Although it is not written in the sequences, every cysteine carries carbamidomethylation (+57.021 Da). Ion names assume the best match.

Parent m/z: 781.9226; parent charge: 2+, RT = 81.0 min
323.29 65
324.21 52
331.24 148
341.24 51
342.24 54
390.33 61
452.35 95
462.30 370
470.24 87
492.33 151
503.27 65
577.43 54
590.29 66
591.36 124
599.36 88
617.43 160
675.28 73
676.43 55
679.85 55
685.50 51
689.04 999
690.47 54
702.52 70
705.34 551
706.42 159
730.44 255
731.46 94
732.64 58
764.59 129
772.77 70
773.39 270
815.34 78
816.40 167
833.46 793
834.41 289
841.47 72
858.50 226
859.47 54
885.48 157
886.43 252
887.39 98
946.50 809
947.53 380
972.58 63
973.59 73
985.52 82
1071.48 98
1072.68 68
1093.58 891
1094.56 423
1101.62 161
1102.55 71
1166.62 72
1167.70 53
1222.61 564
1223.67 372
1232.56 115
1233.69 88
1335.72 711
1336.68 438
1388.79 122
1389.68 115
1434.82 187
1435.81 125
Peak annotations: 331.24 = y3; 462.30 = y4; 591.36 = y5; 705.34 = y6; 833.46 = y7; 946.50 = y8; 1093.58 = y9; 1222.61 = y10; 1335.72 = y11; 1434.82 = y12; 341.24 = b3; 470.24 = b4; 617.43 = b5; 730.44 = b6; 858.50 = b7; 972.58 = b8; 1101.62 = b9; 1232.56 = b10; 1388.79 = b12; 815.34 = y7-H2O; 816.40 = y7-NH3; 323.29 = b3-H2O; 452.35 = b4-H2O; 599.36 = b5-H2O; 841.47 = b7-NH3; 702.52 = a6; 706.42 = y6 iso1; 731.46 = b6 iso1; 834.41 = y7 iso1; 859.47 = b7 iso1; 947.53 = y8 iso1; 1094.56 = y9 iso1; 1102.55 = b9 iso1; 1223.67 = y10 iso1; 1233.69 = b10 iso1; 1336.68 = y11 iso1; 1389.68 = b12 iso1; 1435.81 = y12 iso1
Peptide matches: {"KVIEFLQNEMGVR": 0.99}
Modifications: none | Formula: C69H115N19O20S | Calculated mass: 1561.8286 Da | Mass error: +1.3 ppm | Intensity explained: 75% | Bonds covered: 11 of 12 | Protein's organism: Thermaerobacillus caldiproteolyticus | Order taken from the database: G11-V12

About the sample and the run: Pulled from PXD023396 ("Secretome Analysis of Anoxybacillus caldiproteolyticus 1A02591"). The sample material stems from Thermaerobacillus caldiproteolyticus. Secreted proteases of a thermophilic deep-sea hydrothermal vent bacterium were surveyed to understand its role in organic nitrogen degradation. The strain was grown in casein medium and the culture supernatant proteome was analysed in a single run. Conditions of this sample: strain: 1A02591; material: culture supernatant (secretome); medium: casein medium (0.3% casein, 0.2% yeast extract, artificial seawater, pH 7.5); time: 12 h growth at 55°C; extract: TCA/acetone precipitated proteins, trypsin digest; genome: JAEILW000000000. Peptides were generated by digestion with trypsin. Fragmentation by CID; spectra measured on LTQ Orbitrap Elite. Fragments were measured at unit resolution, so match them within 0.5 m/z.